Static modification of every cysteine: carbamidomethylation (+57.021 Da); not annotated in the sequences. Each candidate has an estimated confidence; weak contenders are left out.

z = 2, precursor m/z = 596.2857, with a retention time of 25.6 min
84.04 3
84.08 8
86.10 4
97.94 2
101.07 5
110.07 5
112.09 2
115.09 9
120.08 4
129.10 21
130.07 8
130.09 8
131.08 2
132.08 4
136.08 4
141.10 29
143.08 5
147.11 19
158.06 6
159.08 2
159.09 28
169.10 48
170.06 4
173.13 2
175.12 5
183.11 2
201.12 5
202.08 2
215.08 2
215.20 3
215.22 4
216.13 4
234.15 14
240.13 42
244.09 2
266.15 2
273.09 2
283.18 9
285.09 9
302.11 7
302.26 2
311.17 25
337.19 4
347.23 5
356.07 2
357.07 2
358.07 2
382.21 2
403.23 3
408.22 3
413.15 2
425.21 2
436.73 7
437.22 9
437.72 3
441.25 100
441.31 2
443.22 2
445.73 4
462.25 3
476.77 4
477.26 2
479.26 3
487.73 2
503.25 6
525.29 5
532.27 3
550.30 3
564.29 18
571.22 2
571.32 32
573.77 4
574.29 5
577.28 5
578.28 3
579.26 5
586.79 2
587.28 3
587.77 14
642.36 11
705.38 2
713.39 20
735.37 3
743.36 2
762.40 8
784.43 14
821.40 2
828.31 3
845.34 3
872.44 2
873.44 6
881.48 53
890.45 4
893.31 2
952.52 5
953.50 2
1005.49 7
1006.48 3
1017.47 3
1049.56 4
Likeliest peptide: WDQGKDDLSK
ID confidence: 0.99
Modifications: none; Molecular formula: C51H78N14O19; Error: +0.1 ppm; Source protein: ATP synthase subunit b, chloroplastic (atpF, D1J795); Protein positions: 102-111
Labelled peaks: {"y1 +K": 147.11, "y2 +S": 234.15, "y3 +L": 347.23, "y4 +D": 462.25, "y5 +D": 577.28, "y6 +K": 705.38, "y7 +G": 762.40, "y8 +Q": 890.45, "y8++": 445.73, "y9 +D": 1005.49, "y9++": 503.25, "b2 +WD": 302.11, "b7": 845.34, "y1-H2O": 129.10, "y1-NH3": 130.09, "y2-H2O": 216.13, "y8-H2O": 872.44, "y8-NH3": 873.44, "y8-H2O++": 436.73, "y8-NH3++": 437.22, "b3-NH3": 413.15, "b7-NH3": 828.31, "parent-H2O++": 587.28, "parent-NH3++": 587.77, "imm Q-NH3": 84.04, "imm K-NH3": 84.08, "imm L/I": 86.10, "imm Q": 101.07, "imm W": 159.09}

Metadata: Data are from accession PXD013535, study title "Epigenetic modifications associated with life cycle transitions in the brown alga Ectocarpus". Derived from Ectocarpus siliculosus. Sample conditions: strain: Ec32; material: histones from isolated nuclei; extract: acid-extracted histones, SDS-PAGE gel band, protease digest. The proteins had been digested by trypsin. MS2 spectra: HCD, acquired on Q Exactive HF-X.